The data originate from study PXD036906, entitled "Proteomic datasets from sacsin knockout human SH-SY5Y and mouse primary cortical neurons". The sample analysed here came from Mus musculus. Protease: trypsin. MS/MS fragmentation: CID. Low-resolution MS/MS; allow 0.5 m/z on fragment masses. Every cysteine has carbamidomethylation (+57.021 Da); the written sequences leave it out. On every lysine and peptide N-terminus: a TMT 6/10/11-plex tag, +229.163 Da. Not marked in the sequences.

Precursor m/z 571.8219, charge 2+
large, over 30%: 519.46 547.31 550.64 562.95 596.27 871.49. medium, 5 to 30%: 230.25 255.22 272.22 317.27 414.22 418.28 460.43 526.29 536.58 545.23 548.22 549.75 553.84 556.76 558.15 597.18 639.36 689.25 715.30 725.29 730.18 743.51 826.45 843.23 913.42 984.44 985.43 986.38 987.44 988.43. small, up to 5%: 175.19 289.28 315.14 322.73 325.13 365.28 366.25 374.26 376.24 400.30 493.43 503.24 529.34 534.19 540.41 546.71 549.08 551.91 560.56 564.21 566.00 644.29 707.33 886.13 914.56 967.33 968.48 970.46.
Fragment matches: 547.31 b3; 596.27 y5; 871.49 b6; 562.95 precursor-H2O 2+; 519.46 a3; 743.51 b5; 255.22 y2-NH3; 826.45 y7; 597.18 y5 M+1; 317.27 b1; 548.22 b3 M+1; 272.22 y2; 418.28 b2; 529.34 b3-H2O; 289.28 a1; 968.48 b7; 175.19 y1; 707.33 y6-H2O; 644.29 b4
Match: STEPVQPR
Posterior probability: 99%
Elemental formula: C46[13C]4H84N13[15N]O16 | Calculated mass: 1141.6294 Da | Error: -0.2 ppm | Explained intensity: 60% | Bonds covered: 7 of 7 | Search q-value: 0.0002 | Order not shown by the fragments: none